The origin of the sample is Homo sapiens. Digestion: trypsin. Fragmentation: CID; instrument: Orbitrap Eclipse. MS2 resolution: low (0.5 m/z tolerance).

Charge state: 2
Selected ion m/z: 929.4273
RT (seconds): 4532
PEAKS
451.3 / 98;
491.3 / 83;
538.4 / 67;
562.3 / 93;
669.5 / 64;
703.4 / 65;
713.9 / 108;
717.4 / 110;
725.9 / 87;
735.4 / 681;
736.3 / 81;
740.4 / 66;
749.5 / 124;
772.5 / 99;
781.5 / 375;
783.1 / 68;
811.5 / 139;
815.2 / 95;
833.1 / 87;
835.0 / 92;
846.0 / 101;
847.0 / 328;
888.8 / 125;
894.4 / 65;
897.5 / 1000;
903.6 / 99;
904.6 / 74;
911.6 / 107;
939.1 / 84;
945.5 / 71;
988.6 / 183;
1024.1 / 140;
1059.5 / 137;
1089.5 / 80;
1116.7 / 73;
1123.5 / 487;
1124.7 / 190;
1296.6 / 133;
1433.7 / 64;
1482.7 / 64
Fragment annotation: y(4) (562.3), y(9) (1123.5), y(12) (1482.7), b(2) (491.3), b(4) (735.4), b(6) (945.5), b(9) (1296.6), b(10) (1433.7), b(11)²⁺ (781.5), b(12)²⁺ (847.0), b(4)-H2O (717.4), b(4) iso1 (736.3), y(9) iso1 (1124.7)
Peptide matches: {"[+304.2071]-ADEDPIM[+15.9949]GFHQMF": 0.98}
Modified residues: a TMTpro tag on the N-terminus and oxidation on M7 | Precursor error: +0.1 ppm | Share of listed intensity explained: 44% | Cleavages seen: 8 of 12 | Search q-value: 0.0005 | Taxon: Homo sapiens | Neutral mass: 1856.840 Da | Specificity: one end was not made by the enzyme | Order not shown by the fragments: E3-D4, P5-I6, M7-F9